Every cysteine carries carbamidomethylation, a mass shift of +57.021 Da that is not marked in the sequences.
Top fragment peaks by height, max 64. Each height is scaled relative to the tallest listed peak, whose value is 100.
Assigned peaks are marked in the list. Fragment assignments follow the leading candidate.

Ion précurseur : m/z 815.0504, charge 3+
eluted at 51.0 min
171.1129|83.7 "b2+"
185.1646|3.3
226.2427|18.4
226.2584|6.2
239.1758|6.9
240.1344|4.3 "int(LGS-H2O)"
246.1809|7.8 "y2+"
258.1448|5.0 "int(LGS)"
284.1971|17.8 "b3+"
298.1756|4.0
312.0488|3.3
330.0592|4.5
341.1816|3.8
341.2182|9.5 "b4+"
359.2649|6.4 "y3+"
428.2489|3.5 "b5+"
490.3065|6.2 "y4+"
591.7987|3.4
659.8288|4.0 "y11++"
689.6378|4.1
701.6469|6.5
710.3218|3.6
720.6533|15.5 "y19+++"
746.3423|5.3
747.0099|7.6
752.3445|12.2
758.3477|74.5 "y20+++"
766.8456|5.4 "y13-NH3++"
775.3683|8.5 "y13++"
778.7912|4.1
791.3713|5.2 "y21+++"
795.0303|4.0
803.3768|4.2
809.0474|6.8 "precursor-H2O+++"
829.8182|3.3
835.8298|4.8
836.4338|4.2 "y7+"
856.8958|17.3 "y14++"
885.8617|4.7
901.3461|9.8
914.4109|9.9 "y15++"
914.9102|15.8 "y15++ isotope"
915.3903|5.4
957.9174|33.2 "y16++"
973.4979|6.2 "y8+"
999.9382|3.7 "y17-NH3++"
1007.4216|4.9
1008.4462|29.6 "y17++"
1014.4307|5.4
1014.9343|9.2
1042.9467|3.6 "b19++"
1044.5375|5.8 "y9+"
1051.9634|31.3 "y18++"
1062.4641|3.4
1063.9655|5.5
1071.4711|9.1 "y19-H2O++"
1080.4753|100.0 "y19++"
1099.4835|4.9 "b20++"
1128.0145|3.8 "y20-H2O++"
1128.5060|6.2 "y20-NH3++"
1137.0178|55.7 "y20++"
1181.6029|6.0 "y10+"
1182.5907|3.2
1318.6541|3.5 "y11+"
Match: AVLGSTSDYCAHHAHCSVMIVK, probability 99%
Modifications: only the fixed ones
Molecular formula: C103H163N31O32S3
Theoretical neutral mass: 2442.1243 Da
Mass error: +2.1 ppm
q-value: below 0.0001

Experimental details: Taxon: Arabidopsis thaliana. The study tracks how the Arabidopsis phosphoproteome responds to abscisic acid over time in shoots and roots. Two-week-old wild-type Col-0 seedlings were treated with 50 µM ABA for 0, 15, 30 and 90 min, with three independent biological replicates per condition. Conditions of this sample: strain: Col-0; genotype: wild type; material: shoot; treatment: abscisic acid (ABA); dose: 50 µM; time: 90 min; extract: phosphopeptide enrichment (HAMMOC). Protease: trypsin. MS instrument: Q Exactive | fragmentation: HCD.